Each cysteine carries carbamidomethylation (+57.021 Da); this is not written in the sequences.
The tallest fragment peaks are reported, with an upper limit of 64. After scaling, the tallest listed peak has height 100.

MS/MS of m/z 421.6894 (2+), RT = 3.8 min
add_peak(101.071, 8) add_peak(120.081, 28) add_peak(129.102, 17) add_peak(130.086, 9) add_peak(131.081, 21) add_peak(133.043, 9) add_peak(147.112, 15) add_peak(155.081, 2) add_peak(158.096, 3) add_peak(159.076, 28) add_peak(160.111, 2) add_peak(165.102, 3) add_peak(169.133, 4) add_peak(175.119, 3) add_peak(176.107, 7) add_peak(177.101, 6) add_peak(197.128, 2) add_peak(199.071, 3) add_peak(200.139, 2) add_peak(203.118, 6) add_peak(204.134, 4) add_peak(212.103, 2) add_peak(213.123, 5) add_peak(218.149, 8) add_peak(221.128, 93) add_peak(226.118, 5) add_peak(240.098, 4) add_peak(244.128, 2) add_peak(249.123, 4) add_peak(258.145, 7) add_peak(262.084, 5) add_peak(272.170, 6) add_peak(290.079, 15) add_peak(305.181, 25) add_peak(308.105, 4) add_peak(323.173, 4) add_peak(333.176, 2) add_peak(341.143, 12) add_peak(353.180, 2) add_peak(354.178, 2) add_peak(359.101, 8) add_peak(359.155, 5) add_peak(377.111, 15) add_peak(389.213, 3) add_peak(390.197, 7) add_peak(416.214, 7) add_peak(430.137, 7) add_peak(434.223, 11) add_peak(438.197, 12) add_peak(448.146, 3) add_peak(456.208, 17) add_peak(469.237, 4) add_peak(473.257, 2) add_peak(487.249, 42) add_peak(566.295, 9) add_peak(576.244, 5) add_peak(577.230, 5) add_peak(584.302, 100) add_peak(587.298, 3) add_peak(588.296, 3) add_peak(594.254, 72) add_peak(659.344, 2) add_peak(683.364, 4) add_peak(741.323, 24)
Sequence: TFCESAK [99%]
Monoisotopic mass: 841.3640 Da | Share of listed intensity explained: 57% | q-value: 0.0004
Fragment annotation:
- 147.112: y1
- 218.149: y2
- 305.181: y3
- 434.223: y4
- 594.254: y5
- 741.323: y6
- 249.123: b2
- 129.102: y1-H2O
- 130.086: y1-NH3
- 200.139: y2-H2O
- 416.214: y4-H2O
- 576.244: y5-H2O
- 577.230: y5-NH3
- 221.128: a2
- 131.081: SA-CO internal
- 159.076: SA internal
- 262.084: CE-CO internal
- 290.079: CE internal
- 308.105: FC internal
- 359.101: CES-H2O internal
- 377.111: CES internal
- 448.146: CESA internal
- 120.081: F immonium
- 133.043: C(cam) immonium

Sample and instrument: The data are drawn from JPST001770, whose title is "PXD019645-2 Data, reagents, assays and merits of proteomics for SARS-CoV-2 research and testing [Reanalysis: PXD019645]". Digestion was done with trypsin. Data acquired on Orbitrap Fusion Lumos.